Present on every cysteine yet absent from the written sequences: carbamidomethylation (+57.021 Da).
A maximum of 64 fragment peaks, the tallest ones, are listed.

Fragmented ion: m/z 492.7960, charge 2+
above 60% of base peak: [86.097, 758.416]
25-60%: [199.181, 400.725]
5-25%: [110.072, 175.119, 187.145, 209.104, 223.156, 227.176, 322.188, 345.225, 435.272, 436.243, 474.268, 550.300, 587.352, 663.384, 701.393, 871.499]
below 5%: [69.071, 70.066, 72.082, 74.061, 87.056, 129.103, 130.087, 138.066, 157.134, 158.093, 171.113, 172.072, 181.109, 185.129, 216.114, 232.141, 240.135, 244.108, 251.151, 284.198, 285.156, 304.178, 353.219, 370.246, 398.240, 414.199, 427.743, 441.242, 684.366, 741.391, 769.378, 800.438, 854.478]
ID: ILGNIEIGR, probability 99%
Modified residues: none; Elemental formula: C43H77N13O13; Precursor mass error: +1.1 ppm; Backbone bonds with an ion: 8 of 8; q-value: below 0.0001; Protein: Serine acetyltransferase (cysE, A0A6L9JLP2); Location: 208-216
Fragment assignments:
86.097,imm(L/I)
87.056,imm(N)
158.093,y1-NH3
171.113,int(LG)
172.072,int(GN)
175.119,y1
199.181,a2
227.176,b2
232.141,y2
284.198,b3
285.156,int(LGN)
345.225,y3
370.246,a4
398.240,b4
414.199,int(GNIE)
427.743,y8-NH3(2+)
474.268,y4
587.352,y5
684.366,y6-NH3
701.393,y6
741.391,y7-NH3
758.416,y7
854.478,y8-NH3
871.499,y8
Likely co-fragmented peptide: LAHIDFLR, charge 2, m/z 492.79; its peaks: b2 185.129, b3 322.188, b4 435.272, b5 550.300, y5 663.384, y6 800.438

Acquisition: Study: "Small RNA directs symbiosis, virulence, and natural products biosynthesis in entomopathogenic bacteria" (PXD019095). This one is from Photorhabdus laumondii. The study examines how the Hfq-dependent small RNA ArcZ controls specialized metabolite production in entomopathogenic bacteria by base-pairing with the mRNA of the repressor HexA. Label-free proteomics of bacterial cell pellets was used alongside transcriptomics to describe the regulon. The protein sample was treated with trypsin for digestion. The instrument was Q Exactive.